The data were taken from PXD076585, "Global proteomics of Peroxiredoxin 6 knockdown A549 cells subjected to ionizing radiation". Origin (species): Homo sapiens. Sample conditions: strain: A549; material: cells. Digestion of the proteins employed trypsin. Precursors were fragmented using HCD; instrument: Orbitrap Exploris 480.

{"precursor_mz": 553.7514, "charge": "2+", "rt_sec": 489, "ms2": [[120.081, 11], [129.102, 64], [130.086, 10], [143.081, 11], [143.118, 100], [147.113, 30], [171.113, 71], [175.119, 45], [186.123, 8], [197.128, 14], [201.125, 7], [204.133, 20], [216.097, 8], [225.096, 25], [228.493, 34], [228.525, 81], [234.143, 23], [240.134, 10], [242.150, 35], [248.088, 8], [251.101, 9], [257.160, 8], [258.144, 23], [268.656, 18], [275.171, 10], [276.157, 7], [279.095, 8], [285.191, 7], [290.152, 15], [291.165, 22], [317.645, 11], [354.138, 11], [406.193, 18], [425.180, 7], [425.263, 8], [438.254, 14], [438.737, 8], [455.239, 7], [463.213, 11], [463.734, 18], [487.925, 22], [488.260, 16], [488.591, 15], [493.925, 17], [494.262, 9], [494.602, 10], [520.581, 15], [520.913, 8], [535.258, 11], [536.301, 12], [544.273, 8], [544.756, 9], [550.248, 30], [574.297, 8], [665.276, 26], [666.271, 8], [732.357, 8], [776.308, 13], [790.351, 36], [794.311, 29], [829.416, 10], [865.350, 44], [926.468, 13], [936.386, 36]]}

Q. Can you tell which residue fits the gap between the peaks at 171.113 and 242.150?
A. A gap of 71.037 fits alanine (A), residue mass 71.037.

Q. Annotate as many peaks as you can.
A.
mz,ion
147.113,y1 +K
234.143,y2 +S
406.193,y4 +GD
463.213,y5 +G
550.248,y6 +S
665.276,y7 +D
794.311,y8 +E
865.350,y9 +A
936.386,y10 +A
171.113,b2 +GL
242.150,b3 +A
129.102,y1-H2O
130.086,y1-NH3
776.308,y8-H2O
143.118,a2
544.756,prec-H2O++

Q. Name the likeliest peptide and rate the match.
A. GLAAEDSGGDSK, probability 99%